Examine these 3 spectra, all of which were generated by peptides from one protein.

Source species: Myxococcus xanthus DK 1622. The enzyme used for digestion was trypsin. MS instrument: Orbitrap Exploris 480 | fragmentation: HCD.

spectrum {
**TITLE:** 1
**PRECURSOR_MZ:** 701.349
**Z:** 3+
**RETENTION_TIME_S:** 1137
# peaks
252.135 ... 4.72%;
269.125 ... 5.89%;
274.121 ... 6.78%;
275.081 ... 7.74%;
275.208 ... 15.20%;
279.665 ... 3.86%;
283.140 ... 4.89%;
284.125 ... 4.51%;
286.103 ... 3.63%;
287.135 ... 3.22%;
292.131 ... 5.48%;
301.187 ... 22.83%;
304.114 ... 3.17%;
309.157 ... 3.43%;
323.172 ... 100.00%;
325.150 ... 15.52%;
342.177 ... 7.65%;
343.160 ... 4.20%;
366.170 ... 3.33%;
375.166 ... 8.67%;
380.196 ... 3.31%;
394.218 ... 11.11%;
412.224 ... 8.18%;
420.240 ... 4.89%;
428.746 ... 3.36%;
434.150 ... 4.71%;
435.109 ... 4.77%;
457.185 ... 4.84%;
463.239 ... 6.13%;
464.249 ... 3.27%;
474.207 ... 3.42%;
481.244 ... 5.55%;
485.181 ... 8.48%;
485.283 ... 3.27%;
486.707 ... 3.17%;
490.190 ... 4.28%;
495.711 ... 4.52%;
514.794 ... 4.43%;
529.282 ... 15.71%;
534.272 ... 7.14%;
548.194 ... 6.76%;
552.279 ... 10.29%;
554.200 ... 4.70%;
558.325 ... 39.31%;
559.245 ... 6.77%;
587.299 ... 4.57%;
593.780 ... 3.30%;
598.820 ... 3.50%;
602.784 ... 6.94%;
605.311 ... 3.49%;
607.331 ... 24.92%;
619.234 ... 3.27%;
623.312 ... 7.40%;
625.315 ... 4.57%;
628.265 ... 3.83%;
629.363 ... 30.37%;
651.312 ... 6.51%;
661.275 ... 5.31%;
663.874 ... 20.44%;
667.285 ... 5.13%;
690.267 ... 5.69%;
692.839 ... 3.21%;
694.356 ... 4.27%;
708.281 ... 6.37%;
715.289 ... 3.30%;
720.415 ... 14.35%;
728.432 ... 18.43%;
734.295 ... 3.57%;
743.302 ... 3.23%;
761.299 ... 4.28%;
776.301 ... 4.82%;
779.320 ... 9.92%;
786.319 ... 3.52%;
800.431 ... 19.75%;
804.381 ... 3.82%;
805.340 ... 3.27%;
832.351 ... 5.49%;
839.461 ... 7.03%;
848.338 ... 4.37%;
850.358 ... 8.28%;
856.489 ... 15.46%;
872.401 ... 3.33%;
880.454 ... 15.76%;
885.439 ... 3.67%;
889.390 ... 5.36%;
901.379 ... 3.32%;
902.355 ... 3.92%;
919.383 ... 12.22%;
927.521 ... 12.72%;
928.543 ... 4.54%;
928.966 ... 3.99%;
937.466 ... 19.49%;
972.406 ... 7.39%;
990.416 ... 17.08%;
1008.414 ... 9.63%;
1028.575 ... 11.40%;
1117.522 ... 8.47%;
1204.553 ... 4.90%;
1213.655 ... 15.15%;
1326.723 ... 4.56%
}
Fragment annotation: 275.21 y2 | 558.33 y5 | 279.67 y5++ | 629.36 y6 | 728.43 y7 | 856.49 y8 | 428.75 y8++ | 927.52 y9 | 1028.58 y10 | 514.79 y10++ | 1213.66 y12 | 607.33 y12++ | 663.87 y13++ | 720.42 y14++ | 800.43 y15++ | 880.45 y16++ | 587.30 y16+++ | 937.47 y17++ | 625.32 y17+++ | 343.16 b3 | 776.30 b6 | 889.39 b7 | 839.46 y8-NH3 | 420.24 y8-NH3++ | 598.82 y12-NH3++ | 325.15 b3-H2O | 485.18 b4-H2O | 269.13 internal GQT-H2O | 284.13 internal PAD | 287.14 internal GQT | 434.15 internal C[Carbamidomethyl]C[Carbamidomethyl]L | 435.11 internal NC[Carbamidomethyl]C[Carbamidomethyl] | 548.19 internal NC[Carbamidomethyl]C[Carbamidomethyl]L
Proposed peptides:
1. EVNC[Carbamidomethyl]C[Carbamidomethyl]LIGQTAQVAPADKK, almost certain

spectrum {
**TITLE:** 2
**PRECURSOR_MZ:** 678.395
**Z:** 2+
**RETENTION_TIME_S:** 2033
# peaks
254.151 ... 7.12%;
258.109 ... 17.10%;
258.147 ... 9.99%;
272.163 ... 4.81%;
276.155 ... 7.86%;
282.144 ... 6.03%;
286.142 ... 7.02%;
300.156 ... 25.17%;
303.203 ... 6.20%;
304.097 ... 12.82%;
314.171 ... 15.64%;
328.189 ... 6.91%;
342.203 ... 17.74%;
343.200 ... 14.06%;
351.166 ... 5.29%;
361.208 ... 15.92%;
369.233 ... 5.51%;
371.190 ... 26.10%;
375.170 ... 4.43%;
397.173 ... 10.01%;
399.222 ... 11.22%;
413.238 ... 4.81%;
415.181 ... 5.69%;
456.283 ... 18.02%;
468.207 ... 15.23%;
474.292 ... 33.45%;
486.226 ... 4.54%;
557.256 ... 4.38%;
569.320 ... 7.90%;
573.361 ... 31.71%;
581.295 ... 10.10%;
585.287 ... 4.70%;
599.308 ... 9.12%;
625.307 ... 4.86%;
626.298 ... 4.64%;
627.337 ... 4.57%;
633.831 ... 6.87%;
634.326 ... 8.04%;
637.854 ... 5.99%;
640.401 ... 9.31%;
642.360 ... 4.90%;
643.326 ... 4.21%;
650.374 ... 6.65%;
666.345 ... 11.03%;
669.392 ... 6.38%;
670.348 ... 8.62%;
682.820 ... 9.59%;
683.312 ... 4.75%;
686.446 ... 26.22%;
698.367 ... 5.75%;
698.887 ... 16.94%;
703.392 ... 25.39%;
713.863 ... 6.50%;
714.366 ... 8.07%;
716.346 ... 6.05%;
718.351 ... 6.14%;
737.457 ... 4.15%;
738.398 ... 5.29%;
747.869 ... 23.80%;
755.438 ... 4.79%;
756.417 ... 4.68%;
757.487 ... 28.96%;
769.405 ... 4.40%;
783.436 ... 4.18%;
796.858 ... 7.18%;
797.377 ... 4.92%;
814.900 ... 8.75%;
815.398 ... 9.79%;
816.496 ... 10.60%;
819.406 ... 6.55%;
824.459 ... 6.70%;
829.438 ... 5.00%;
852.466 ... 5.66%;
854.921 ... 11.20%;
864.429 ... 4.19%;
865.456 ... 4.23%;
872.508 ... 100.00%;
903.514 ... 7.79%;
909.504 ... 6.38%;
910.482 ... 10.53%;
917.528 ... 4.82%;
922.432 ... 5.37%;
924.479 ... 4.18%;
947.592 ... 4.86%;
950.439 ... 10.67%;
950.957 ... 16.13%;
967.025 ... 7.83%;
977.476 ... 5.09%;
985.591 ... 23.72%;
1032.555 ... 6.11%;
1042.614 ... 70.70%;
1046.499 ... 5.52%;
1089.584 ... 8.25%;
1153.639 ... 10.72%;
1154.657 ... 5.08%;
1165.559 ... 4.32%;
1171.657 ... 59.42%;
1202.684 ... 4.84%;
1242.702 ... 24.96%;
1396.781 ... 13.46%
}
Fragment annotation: 361.21 y3 | 474.29 y4 | 573.36 y5 | 686.45 y6 | 757.49 y7 | 872.51 y8 | 985.59 y9 | 1042.61 y10 | 1171.66 y11 | 1242.70 y12 | 314.17 b3 | 371.19 b4 | 599.31 b6 | 670.35 b7 | 343.20 y3-H2O | 456.28 y4-H2O | 1153.64 y11-H2O | 581.30 b6-H2O | 669.39 precursor-H2O++ | 258.11 internal AEG | 286.14 internal GID | 328.19 internal VLD | 399.22 internal DALV | 415.18 internal EGID
Proposed peptides:
1. LAEGIDALVLDVK, almost certain
Probably mixed in: AVEIKVPPLGESITEAVVGK (3+, m/z 679.39): 300.16 b3 | 303.20 y3 | 413.24 b4 | 640.40 b6 | 737.46 b7 | 903.51 y9 | 947.59 b9 | 1032.56 y10 | 1089.58 y11

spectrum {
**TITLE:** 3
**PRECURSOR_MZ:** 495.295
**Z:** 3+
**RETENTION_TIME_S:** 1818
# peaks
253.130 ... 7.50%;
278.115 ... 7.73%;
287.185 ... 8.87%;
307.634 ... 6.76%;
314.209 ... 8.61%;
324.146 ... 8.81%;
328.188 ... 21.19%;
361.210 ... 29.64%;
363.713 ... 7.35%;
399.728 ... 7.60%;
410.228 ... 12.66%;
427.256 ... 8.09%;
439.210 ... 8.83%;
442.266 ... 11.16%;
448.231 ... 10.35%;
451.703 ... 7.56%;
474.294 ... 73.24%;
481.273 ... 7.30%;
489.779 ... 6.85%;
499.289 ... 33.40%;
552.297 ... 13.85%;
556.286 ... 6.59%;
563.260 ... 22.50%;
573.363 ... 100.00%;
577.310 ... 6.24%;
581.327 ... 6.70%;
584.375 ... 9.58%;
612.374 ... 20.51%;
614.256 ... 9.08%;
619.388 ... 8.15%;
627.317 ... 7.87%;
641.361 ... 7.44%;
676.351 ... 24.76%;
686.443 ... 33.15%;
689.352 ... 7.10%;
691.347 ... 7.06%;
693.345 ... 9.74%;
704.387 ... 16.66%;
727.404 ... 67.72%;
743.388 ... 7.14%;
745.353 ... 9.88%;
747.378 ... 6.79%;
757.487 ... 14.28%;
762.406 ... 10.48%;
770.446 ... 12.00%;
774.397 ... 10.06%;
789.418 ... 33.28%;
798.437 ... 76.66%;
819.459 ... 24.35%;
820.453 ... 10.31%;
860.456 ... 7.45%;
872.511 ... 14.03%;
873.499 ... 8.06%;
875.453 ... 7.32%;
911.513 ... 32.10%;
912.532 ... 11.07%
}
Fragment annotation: 361.21 y3 | 474.29 y4 | 573.36 y5 | 287.19 y5++ | 686.44 y6 | 757.49 y7 | 872.51 y8 | 442.27 b4 | 499.29 b5 | 612.37 b6 | 727.40 b7 | 798.44 b8 | 399.73 b8++ | 911.51 b9 | 481.27 b5-H2O | 584.38 a6 | 770.45 a8 | 328.19 internal VLD | 427.26 internal VLDV
Proposed peptides:
1. KLAEGIDALVLDVK, almost certain

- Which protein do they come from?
  thymidine phosphorylase (pdp, Q1D0H5).

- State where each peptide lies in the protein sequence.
  EVNCCLIGQTAQVAPADKK (145-163), KLAEGIDALVLDVK (188-201), LAEGIDALVLDVK (189-201).

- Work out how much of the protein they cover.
  33 of 434 amino acid residues (8%).